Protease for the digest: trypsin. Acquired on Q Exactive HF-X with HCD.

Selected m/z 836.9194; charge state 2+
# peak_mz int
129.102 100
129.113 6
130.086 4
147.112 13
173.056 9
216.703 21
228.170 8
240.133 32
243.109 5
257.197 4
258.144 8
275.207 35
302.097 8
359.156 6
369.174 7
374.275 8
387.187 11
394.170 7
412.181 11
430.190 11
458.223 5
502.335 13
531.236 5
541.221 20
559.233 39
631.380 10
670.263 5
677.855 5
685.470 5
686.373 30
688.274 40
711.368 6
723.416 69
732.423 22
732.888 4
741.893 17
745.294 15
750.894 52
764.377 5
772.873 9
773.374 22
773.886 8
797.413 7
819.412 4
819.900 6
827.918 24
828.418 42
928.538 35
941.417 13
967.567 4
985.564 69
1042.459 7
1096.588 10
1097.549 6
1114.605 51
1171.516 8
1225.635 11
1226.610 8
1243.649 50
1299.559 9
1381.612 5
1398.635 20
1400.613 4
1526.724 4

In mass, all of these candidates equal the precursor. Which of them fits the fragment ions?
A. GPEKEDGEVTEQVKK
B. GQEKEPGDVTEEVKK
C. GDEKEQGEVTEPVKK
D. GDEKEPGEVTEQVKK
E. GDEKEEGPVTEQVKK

E fits best.

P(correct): 99%
Peak annotations: {"y1-H2O": 129.10, "y1-NH3": 130.09, "y1": 147.11, "b2": 173.06, "int VK": 228.17, "int EK-H2O": 240.13, "y2-H2O": 257.20, "int EK": 258.14, "y2": 275.21, "b3": 302.10, "int TEQ": 359.16, "int EKE-H2O": 369.17, "y3": 374.28, "int EKE": 387.19, "b4-H2O": 412.18, "b4": 430.19, "int VTEQ": 458.22, "y4": 502.34, "a5": 531.24, "b5-H2O": 541.22, "b5": 559.23, "y5": 631.38, "b6-H2O": 670.26, "y12-NH3^2": 677.86, "y12^2": 686.37, "b6": 688.27, "y6": 732.42, "y13-H2O^2": 741.89, "b7": 745.29, "y13^2": 750.89, "p-H2O^2": 827.92, "p-NH3^2": 828.42, "y8": 928.54, "b9": 941.42, "y9-H2O": 967.57, "y9": 985.56, "b10": 1042.46, "y10-H2O": 1096.59, "y10": 1114.61, "b11": 1171.52, "y11-H2O": 1225.64, "y11-NH3": 1226.61, "y11": 1243.65, "b12": 1299.56, "b13-NH3": 1381.61, "b13": 1398.64, "b14": 1526.72}